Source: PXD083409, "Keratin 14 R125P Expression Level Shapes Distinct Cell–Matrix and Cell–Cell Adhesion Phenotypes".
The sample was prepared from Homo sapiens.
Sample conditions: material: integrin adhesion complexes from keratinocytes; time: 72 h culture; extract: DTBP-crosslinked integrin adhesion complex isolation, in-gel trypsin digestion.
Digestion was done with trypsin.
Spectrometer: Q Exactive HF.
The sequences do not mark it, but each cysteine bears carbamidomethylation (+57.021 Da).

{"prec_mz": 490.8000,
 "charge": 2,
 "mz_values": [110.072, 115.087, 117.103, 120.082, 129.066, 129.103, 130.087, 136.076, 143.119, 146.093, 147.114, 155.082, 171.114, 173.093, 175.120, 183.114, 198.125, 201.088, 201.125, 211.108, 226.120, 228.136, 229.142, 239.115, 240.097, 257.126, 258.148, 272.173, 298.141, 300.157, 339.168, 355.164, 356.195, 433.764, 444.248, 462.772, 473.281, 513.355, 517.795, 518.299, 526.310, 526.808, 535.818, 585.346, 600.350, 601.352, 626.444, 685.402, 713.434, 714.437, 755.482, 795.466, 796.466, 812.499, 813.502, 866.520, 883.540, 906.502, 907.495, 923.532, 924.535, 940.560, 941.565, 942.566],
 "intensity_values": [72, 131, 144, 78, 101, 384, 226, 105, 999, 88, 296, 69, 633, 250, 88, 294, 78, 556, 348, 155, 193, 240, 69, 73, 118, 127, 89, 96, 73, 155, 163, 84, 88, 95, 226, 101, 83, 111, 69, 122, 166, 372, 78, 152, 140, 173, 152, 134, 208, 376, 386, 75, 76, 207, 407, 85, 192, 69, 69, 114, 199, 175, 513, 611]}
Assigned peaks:
175.12,y1
272.17,y2
513.36,y4
626.44,y5
755.48,y6
883.54,y7
226.12,b2
355.16,b3
866.52,y7-NH3
433.76,y7-NH3++
198.13,a2
Likeliest peptide: PQELLKPR, probability 0.90
PTMs: none
Formula: C44H77N13O12
Theoretical neutral mass: 979.5815 Da
Share of listed intensity explained: 12%
Cleavages seen: 6 of 7
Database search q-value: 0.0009
Organism: Homo sapiens
Specificity: one end was not made by the enzyme